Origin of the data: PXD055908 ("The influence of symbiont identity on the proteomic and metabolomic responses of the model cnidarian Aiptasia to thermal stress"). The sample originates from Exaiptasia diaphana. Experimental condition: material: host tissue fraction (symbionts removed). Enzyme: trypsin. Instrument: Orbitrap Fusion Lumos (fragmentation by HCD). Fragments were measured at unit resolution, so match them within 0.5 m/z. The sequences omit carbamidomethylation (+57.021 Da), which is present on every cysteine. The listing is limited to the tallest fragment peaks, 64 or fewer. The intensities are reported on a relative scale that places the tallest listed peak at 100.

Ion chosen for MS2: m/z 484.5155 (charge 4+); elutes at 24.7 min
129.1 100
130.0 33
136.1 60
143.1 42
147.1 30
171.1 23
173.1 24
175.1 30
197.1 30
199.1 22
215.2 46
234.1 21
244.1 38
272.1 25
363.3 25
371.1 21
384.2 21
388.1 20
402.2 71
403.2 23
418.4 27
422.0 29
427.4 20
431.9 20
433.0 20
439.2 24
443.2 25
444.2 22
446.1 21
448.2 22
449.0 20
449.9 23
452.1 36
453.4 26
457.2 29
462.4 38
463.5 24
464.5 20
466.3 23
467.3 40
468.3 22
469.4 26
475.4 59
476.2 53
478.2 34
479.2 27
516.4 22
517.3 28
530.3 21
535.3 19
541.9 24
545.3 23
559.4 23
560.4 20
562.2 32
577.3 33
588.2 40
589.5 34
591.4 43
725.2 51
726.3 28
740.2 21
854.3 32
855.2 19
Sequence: VKTQAQTM[Oxidation]STAALAVDRK
How sure: 99%
Formula: C80H143N25O28S; Calculated monoisotopic mass: 1934.0255 Da; Explained intensity: 19%; Bond coverage: 8 of 17; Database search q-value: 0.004; Protein match: Uncharacterized protein (A0A913X7D0); Measured neutral mass: 1934.033 Da; Residues the ladder does not order: V1-K2, T3-Q4, A5-Q6, T7-M8, S9-L13, D16-R17
Labelled peaks: 147.1: y1, 418.4: y3, 517.3: y4, 588.2: y5, 516.4: y10 2+, 427.4: y12 3+, 854.3: y16 2+, 457.2: b4, 129.1: y1-H2O, 439.2: b4-H2O, 740.2: y14 2+ or b7-NH3